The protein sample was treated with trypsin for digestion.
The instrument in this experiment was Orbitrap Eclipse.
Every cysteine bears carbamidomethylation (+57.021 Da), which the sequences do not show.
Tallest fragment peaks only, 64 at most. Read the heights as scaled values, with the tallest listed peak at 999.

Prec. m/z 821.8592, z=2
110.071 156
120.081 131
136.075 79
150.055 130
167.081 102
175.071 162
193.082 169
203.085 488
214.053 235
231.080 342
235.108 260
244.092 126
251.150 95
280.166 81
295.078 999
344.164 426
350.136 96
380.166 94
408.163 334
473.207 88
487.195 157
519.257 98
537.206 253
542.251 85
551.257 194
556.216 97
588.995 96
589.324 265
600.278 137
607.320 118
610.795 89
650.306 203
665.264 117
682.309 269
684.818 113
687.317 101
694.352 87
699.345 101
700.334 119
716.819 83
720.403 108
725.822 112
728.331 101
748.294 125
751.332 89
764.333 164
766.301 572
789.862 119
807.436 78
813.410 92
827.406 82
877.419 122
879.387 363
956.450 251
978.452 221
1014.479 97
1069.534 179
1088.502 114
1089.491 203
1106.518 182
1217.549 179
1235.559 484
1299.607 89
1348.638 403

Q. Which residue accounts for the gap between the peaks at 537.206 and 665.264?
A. That is a gap of 128.058, so it matches glutamine (Q) (residue mass 128.059).

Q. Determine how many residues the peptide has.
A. A total of 14 residues.

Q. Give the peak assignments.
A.
y2 +SS 193.082
y7 766.301
y8 +L 879.387
y9 +V 978.452
y10 +Q 1106.518
y11 +E 1235.559
y12 +L 1348.638
b2 +M(+15.99)M(+15.99) 295.078
b3 +L 408.163
b4 +E 537.206
b5 +Q 665.264
b6 +V 764.333
b7 +L 877.419
b8 +H 1014.479
b9++ +S 551.257
b11++ +FD 682.309
b12++ +S 725.822
y2-H2O 175.071
y7-H2O 748.294
y10-H2O 1088.502
y10-NH3 1089.491
y11-H2O 1217.549
b2-CH4SO 231.080
b3-CH4SO 344.164
b4-CH4SO 473.207
b6-CH4SO 700.334
b9-H2O++ 542.251
b11-CH4SO 1299.607
b12-H2O++ 716.819
a3 380.166
prec-CH4SO++ 789.862
internal SF 235.108
internal LH 251.150
internal SFD 350.136
internal HSFD 487.195
imm. H 110.071
imm. F 120.081

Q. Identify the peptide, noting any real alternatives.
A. M(+15.99)M(+15.99)LEQVLHSFDSSS [99%]